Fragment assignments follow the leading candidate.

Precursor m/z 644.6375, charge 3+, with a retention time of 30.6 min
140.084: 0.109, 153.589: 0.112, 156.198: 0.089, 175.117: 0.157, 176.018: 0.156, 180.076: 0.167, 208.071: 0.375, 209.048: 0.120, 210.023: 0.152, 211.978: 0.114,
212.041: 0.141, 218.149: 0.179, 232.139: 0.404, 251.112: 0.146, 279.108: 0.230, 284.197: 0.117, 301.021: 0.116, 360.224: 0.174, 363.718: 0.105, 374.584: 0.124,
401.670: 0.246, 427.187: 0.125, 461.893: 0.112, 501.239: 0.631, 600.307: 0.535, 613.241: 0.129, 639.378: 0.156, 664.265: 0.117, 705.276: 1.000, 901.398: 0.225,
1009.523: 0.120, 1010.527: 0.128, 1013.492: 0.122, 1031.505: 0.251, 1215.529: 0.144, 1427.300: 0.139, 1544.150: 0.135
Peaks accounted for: 175.117 [y(1) +R] | 232.139 [y(2) +G] | 501.239 [y(5) +GPD] | 600.307 [y(6) +V] | 1031.505 [y(11)] | 705.276 [b(7)] | 401.670 [b(8)²⁺ +P] | 901.398 [b(9) +V] | 427.187 [y(4)-NH3] | 1013.492 [y(11)-H2O] | 1215.529 [b(13)-H2O]
Candidates:
  RSDGSSDPVSSGTVVGPDGR [good]
PTMs: none
Formula: C76H126N26O33
Mass error: -3.8 ppm
Matched intensity: 51%
Bonds covered: 7 of 19
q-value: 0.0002
Protein: AttH domain-containing protein (NITMOv2_0465, A0A0K2G7H1)
Protein's organism: Nitrospira moscoviensis
Neutral mass: 1930.891 Da
Order not fixed by the main ion series: R1-D7, S10-V14, G16-D18

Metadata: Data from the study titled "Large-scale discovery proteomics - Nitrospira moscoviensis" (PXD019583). The sample derives from Nitrospira moscoviensis. Experimental condition: run type: fraction series; strain: M-1; genome: NZ_CP011801.1; material: cells; medium: NOB mineral salts medium with nitrite; setting: membrane bioreactor, steady state; extract: soluble protein fraction, high pH reversed-phase fractionated; fraction: high pH fraction 2. The digestion used trypsin. MS/MS acquired on Q Exactive.